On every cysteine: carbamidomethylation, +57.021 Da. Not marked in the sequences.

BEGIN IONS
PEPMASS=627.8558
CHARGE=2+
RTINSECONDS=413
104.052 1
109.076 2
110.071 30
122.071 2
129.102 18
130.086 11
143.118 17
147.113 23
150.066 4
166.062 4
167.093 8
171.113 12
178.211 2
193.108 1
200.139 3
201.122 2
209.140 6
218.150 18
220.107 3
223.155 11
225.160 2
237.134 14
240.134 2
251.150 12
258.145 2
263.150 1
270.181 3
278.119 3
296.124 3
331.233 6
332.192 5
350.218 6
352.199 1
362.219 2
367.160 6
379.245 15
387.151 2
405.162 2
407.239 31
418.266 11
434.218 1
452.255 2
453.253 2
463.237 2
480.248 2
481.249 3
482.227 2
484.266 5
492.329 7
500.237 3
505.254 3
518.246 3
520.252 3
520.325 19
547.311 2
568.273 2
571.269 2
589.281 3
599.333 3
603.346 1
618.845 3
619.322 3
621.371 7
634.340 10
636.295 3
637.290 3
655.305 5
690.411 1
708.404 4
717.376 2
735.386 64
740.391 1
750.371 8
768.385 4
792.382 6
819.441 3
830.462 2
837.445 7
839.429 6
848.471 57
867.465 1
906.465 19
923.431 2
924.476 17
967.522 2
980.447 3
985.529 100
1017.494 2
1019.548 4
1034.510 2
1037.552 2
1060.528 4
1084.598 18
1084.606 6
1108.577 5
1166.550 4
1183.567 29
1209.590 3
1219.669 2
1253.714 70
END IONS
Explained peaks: y1 at 147.113, y2 at 218.150, y3 at 331.233, y4 at 418.266, y5 at 547.311, y6 at 634.340, y7 at 735.386, y8 at 848.471, y9 at 985.529, y10 at 1084.598, b2 at 171.113, b3 at 270.181, b4 at 407.239, b5 at 520.325, b6 at 621.371, b7 at 708.404, b8 at 837.445, b9 at 924.476, b10 at 1037.552, y1-H2O at 129.102, y1-NH3 at 130.086, y2-H2O at 200.139, y2-NH3 at 201.122, y7-H2O at 717.376, y8-H2O at 830.462, y9-H2O at 967.522, y9-H2O²⁺ at 484.266, b8-H2O at 819.441, b9-H2O at 906.465, b10-H2O at 1019.548, a2 at 143.118, a4 at 379.245, a5 at 492.329, prec-H2O²⁺ at 618.845, internal VH-CO at 209.140, internal HI-CO at 223.155, internal VH at 237.134, internal HI at 251.150, internal IVH at 350.218, internal HIT at 352.199, internal TSES at 405.162, immonium H at 110.071
Possible identities:
#1 GIVHITSESLAK	0.99
PTMs: none
Theoretical neutral mass: 1253.6980 Da
Backbone bonds with an ion: 10 of 11
Measured neutral mass: 1253.697 Da

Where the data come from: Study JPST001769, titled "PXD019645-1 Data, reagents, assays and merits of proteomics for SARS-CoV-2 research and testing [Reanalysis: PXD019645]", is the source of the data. Digestion: trypsin. Instrument of acquisition: Orbitrap Fusion Lumos.